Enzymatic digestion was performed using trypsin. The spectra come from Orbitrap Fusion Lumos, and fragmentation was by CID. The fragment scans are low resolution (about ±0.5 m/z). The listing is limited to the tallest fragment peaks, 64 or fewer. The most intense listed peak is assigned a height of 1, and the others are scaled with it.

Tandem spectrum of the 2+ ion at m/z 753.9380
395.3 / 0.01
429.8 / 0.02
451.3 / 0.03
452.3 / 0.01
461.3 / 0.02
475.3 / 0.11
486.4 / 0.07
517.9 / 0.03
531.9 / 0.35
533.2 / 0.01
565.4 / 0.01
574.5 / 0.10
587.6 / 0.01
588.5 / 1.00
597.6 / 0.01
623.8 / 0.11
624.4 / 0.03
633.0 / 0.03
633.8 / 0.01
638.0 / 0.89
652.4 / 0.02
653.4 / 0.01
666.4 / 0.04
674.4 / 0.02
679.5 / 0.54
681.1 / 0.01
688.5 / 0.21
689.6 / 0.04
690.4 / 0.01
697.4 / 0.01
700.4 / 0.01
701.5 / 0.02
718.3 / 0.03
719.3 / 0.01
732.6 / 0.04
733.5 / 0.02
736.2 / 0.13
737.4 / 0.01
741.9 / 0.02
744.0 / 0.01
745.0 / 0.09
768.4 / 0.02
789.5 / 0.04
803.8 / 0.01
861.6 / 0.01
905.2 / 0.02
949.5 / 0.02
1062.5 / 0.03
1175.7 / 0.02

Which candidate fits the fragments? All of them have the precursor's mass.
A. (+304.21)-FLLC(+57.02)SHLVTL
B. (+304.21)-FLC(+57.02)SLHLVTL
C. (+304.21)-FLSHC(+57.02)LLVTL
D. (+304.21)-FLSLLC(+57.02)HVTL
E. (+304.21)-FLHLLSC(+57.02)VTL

Answer: C, (+304.21)-FLSHC(+57.02)LLVTL. Matched b and y ions: 8 for A, 8 for B, 13 for C, 8 for D and 6 for E.

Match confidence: almost certain
Fragment ions: 588.5 [b7^2]; 638.0 [b8^2]; 679.5 [b9-H2O^2]; 531.9 [b6^2]; 688.5 [b9^2]; 475.3 [b5^2]; 745.0 [precursor-H2O^2]; 789.5 [b4]; 718.3 [y6]; 624.4 [a3]; 1062.5 [b6]; 719.3 [y6 isotope]